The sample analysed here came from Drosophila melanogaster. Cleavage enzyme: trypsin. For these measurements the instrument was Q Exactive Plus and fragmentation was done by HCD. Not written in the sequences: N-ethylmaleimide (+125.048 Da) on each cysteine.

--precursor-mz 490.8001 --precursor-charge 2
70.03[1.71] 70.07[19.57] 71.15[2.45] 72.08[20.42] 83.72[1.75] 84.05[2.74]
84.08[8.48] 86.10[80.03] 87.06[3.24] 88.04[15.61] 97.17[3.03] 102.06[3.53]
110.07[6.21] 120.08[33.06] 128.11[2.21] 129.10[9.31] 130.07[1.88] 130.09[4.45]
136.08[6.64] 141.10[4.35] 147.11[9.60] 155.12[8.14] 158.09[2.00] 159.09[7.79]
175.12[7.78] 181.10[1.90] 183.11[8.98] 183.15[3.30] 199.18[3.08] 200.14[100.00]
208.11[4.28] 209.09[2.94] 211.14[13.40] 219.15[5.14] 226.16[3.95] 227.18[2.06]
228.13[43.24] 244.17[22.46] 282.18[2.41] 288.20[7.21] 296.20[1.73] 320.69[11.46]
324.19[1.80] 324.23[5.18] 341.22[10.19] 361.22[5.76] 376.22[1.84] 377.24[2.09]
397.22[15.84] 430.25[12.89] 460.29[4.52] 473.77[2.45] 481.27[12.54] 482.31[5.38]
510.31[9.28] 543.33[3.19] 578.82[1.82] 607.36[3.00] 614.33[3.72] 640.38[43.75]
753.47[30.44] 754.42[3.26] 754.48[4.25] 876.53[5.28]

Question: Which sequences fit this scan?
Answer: NILPLWPK (almost certain)

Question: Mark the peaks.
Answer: {"y1": 147.11, "y2": 244.17, "y3": 430.25, "y4": 543.33, "y5": 640.38, "y5++": 320.69, "y6": 753.47, "y6++": 377.24, "b2": 228.13, "b3": 341.22, "y1-H2O": 129.10, "y1-NH3": 130.09, "y2-H2O": 226.16, "b3-NH3": 324.19, "a1": 87.06, "a2": 200.14, "LP-CO internal": 183.15, "IL-CO internal": 199.18, "LP internal": 211.14, "IL internal": 227.18, "ILP internal": 324.23, "PLW internal": 397.22, "LPLW internal": 510.31, "imm P": 70.07, "imm K-NH3": 84.08, "imm L/I": 86.10, "imm W": 159.09}